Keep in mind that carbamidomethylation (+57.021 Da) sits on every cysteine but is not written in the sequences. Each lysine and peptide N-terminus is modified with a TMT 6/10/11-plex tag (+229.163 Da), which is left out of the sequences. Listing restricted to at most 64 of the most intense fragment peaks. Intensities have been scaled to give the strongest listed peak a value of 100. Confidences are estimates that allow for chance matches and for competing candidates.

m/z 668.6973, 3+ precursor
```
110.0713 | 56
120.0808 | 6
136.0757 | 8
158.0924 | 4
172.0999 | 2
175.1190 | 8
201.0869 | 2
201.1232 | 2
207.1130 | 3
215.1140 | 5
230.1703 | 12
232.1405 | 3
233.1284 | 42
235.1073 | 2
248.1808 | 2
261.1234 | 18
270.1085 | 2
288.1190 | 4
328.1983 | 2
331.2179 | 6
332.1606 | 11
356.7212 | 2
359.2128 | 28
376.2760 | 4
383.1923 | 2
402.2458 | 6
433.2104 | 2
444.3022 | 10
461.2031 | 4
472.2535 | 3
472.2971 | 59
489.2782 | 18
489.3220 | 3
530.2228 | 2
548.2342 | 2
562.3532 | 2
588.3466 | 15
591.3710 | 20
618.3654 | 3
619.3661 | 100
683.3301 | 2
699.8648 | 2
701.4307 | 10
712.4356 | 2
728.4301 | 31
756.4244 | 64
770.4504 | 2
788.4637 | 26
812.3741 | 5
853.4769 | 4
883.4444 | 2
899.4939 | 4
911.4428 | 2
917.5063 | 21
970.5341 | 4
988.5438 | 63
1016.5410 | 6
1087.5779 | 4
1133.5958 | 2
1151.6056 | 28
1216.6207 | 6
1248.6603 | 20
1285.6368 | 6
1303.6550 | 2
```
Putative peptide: ELFHPYAESLVSGIGR 0.99
Modified residues: only the fixed ones
Chemical formula: C89[13C]4H143N22[15N]O26
Share of listed intensity explained: 95%
Cleavages seen: 14 of 15
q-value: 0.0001
Protein match: Apolipoprotein A-V (APOA5, Q6Q788)
Residues: 189-204
Taxon: Homo sapiens
Measured neutral mass: 2003.070 Da
Fragment annotation:
```
110.0713 | 56 (immonium H)
120.0808 | 6 (immonium F)
136.0757 | 8 (immonium Y)
158.0924 | 4 (y1-NH3)
172.0999 | 2 (?)
175.1190 | 8 (y1)
201.0869 | 2 (int. AE)
201.1232 | 2 (int. SL)
207.1130 | 3 (int. YA-CO)
215.1140 | 5 (y2-NH3)
230.1703 | 12 (cleaved tag)
232.1405 | 3 (y2)
233.1284 | 42 (int. PY-CO)
235.1073 | 2 (int. YA)
248.1808 | 2 (?)
261.1234 | 18 (int. PY)
270.1085 | 2 (int. AES-H2O)
288.1190 | 4 (int. AES)
328.1983 | 2 (y3-NH3)
331.2179 | 6 (a1)
332.1606 | 11 (int. PYA)
356.7212 | 2 (?)
359.2128 | 28 (b1)
376.2760 | 4 (?)
383.1923 | 2 (?)
402.2458 | 6 (y4)
433.2104 | 2 (?)
444.3022 | 10 (a2)
461.2031 | 4 (int. PYAE)
472.2535 | 3 (y5-NH3)
472.2971 | 59 (b2)
489.2782 | 18 (y5)
489.3220 | 3 (?)
530.2228 | 2 (?)
548.2342 | 2 (int. PYAES)
562.3532 | 2 (?)
588.3466 | 15 (y6)
591.3710 | 20 (a3)
618.3654 | 3 (?)
619.3661 | 100 (b3)
683.3301 | 2 (?)
699.8648 | 2 (b10-H2O(2+))
701.4307 | 10 (y7)
712.4356 | 2 (?)
728.4301 | 31 (a4)
756.4244 | 64 (b4)
770.4504 | 2 (y8-H2O)
788.4637 | 26 (y8)
812.3741 | 5 (?)
853.4769 | 4 (b5)
883.4444 | 2 (?)
899.4939 | 4 (y9-H2O)
911.4428 | 2 (?)
917.5063 | 21 (y9)
970.5341 | 4 (y10-H2O)
988.5438 | 63 (y10)
1016.5410 | 6 (b6)
1087.5779 | 4 (b7)
1133.5958 | 2 (y11-H2O)
1151.6056 | 28 (y11)
1216.6207 | 6 (b8)
1248.6603 | 20 (y12)
1285.6368 | 6 (b9-H2O)
1303.6550 | 2 (b9)
```

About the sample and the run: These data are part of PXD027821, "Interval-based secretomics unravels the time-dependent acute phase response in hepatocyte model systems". Derived from Homo sapiens. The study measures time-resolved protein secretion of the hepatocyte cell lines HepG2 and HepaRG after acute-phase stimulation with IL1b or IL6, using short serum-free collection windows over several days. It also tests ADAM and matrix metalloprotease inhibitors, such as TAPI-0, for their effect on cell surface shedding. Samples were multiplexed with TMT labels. Conditions of this sample: material: secretome (cell culture supernatant). Digestion: trypsin. The spectra were recorded on Q Exactive.